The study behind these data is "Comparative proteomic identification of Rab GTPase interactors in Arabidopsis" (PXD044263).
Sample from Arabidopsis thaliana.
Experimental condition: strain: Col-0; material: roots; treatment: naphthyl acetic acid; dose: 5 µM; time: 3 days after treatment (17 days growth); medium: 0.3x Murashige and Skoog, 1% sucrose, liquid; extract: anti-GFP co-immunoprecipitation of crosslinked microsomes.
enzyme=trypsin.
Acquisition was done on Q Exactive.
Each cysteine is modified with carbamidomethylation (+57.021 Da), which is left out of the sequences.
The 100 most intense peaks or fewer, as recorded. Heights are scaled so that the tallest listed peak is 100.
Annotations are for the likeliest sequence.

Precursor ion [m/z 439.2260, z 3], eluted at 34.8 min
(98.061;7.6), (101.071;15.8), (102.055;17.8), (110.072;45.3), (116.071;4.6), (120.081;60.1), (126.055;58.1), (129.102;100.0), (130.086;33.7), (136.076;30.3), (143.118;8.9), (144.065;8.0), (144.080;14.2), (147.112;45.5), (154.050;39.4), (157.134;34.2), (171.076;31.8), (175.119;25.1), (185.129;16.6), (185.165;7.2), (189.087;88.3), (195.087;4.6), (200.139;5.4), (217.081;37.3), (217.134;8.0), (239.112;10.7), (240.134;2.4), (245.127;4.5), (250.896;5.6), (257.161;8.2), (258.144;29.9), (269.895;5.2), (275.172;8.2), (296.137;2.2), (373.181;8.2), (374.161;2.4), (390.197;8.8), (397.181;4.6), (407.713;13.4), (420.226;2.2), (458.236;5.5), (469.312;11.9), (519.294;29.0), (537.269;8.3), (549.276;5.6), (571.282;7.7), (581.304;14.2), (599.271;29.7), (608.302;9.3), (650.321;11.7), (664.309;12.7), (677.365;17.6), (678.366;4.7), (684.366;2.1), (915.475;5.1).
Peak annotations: y1 +K = 147.112 | y2 +Q = 275.172 | y4 +PF = 519.294 | y6 +GT = 677.365 | y7++ +H = 407.713 | y8 +T = 915.475 | y8++ = 458.236 | b2 +SE = 217.081 | y1-H2O = 129.102 | y1-NH3 = 130.086 | y2-H2O = 257.161 | y2-NH3 = 258.144 | a2 = 189.087 | internal AI-CO = 157.134 | internal AI = 185.129 | internal HG = 195.087 | internal PF-CO = 217.134 | internal TH = 239.112 | internal PF = 245.127 | internal THG = 296.137 | internal THGT = 397.181 | immonium Q = 101.071 | immonium E = 102.055 | immonium H = 110.072 | immonium F = 120.081 | y6 isotope = 678.366
Ranking:
1. SEAITHGTPFQK 99%
Modifications: none; Calculated monoisotopic mass: 1314.6568 Da; Share of listed intensity explained: 63%; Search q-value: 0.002; Residues whose order the peaks leave open: S1-E2, A3-I4, G7-T8, P9-F10